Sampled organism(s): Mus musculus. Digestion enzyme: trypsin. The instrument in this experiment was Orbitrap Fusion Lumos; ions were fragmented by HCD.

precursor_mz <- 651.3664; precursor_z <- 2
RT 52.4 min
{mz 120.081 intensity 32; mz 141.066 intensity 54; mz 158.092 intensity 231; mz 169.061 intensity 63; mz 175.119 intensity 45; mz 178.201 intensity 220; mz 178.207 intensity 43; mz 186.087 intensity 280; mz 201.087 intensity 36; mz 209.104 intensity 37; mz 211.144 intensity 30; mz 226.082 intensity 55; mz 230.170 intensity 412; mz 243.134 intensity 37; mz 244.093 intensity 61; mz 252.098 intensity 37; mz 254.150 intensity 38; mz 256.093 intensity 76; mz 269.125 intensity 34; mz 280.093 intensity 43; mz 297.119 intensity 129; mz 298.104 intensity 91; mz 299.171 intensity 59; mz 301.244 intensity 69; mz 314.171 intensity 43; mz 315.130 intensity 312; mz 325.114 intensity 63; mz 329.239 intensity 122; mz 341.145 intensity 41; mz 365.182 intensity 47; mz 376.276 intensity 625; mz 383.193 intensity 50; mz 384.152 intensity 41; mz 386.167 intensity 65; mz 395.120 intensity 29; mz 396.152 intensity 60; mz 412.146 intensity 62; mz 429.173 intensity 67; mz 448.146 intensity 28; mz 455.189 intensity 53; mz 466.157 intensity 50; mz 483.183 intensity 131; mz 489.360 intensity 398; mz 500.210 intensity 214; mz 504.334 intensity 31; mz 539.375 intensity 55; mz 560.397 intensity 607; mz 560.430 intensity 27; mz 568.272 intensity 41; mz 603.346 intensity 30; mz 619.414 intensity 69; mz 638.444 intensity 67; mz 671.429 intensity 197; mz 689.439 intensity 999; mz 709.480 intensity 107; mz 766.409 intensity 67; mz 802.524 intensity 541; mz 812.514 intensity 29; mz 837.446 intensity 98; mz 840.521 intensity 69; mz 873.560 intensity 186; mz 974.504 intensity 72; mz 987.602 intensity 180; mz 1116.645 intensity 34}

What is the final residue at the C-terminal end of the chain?
Lysine, i.e. K.

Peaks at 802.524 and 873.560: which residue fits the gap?
The match is alanine (A): gap 71.036, residue mass 71.037.

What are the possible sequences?
NAENAIEALK(tmt), probability 99%

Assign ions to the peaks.
376.28: y1, 489.36: y2, 560.40: y3, 689.44: y4, 802.52: y5, 873.56: y6, 987.60: y7, 1116.65: y8, 186.09: b2, 315.13: b3, 429.17: b4, 500.21: b5, 671.43: y4-H2O, 169.06: b2-NH3, 297.12: b3-H2O, 298.10: b3-NH3, 412.15: b4-NH3, 483.18: b5-NH3, 158.09: a2, 201.09: int AE, 226.08: int EN-H2O, 243.13: int IE, 244.09: int EN, 299.17: int NAI, 314.17: int AIE, 386.17: int AENA, 230.17: intact tag

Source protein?
Sarcoplasmic/endoplasmic reticulum calcium ATPase 1 (Atp2a1, Q8R429), residues 111 to 120 (not unique: other genes encoding it, 1).

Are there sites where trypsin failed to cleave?
Missed sites: 0.

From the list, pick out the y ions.
y1, y2, y3, y4, y5, y6, y7 and y8.

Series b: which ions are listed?
b2, b3, b4 and b5.